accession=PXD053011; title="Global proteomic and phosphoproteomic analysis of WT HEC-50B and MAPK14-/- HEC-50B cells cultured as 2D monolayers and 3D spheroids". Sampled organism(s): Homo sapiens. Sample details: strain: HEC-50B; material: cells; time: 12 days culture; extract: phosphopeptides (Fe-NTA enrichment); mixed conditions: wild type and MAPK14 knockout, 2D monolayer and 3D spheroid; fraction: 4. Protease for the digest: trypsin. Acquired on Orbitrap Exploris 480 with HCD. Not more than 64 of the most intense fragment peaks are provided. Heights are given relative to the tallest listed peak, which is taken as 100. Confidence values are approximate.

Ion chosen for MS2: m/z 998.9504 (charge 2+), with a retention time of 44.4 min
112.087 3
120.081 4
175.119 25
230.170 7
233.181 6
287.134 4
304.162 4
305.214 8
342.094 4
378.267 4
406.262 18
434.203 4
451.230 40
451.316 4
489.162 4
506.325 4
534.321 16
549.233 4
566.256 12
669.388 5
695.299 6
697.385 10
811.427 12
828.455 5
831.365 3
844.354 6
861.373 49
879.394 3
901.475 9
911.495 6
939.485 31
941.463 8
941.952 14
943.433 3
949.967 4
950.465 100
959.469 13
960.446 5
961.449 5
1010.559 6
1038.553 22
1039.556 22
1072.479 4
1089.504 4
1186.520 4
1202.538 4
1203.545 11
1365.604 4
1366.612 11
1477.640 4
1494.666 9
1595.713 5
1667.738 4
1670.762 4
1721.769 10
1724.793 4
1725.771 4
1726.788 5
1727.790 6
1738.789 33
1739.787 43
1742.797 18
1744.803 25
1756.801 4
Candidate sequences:
- [TMTpro]-TQYNQVPS[Phospho]EDFER	0.99
Chemical formula: C77[13C]7H127N20[15N]2O32P
Theoretical neutral mass: 1995.8900 Da
Explained intensity: 46%
Bonds covered: 11 of 12
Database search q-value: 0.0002
Protein match: Coxsackievirus and adenovirus receptor (CXADR, P78310)
Position in protein: 316-328
Protein's organism: Homo sapiens
Stretches of unproven order: P7-S8
Marked peaks:
112.087 → immonium R-NH3
120.081 → immonium F
175.119 → y1
287.134 → y2-NH3
304.162 → y2
305.214 → tag ion
378.267 → a1
406.262 → b1
434.203 → y3-NH3
451.230 → y3
506.325 → a2
534.321 → b2
549.233 → y4-NH3
566.256 → y4
669.388 → a3
695.299 → y5
697.385 → b3
811.427 → b4
861.373 → y7-H3PO4
911.495 → a5
939.485 → b5
949.967 → p-H3PO4++
960.446 → y8-H3PO4
961.449 → y8-H3PO4 13C
1010.559 → a6
1038.553 → b6
1039.556 → b6 13C
1202.538 → y10-H3PO4
1365.604 → y11-H3PO4